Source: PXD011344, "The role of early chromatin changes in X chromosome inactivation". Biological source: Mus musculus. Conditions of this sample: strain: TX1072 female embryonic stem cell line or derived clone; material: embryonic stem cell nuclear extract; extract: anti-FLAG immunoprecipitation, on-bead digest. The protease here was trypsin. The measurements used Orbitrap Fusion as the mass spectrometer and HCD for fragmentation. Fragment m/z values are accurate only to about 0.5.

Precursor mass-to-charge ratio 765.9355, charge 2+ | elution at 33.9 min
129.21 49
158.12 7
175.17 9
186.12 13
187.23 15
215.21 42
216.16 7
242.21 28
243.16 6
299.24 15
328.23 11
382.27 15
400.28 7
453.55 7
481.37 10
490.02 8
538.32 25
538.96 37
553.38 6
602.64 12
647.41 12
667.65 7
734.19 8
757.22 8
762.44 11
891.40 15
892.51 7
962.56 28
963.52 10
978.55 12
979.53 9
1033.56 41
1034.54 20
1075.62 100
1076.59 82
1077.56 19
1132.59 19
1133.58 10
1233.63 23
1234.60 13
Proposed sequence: TLLKPPGYTGNLTR (probable, 90%)
Mods: none | Elemental formula: C69H115N19O20 | Theoretical neutral mass: 1529.8566 Da | Mass error: -0.1 ppm | Backbone bonds with an ion: 5 of 13 | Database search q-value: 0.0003 | Species: Mus musculus | Precursor neutral mass: 1529.856 Da | Residues the ladder does not order: T1-L2, P6-T13
Fragment matches:
ion	m/z
y10	1075.62
y10 M+1	1076.59
b2	215.21
y10(2+)	538.32
a2	187.23
y11(2+)	602.64
y9	978.55
b3	328.23
y1	175.17
y9 M+1	979.53
parent-18(2+)	757.22
y9(2+)	490.02
y1-17	158.12
b5	553.38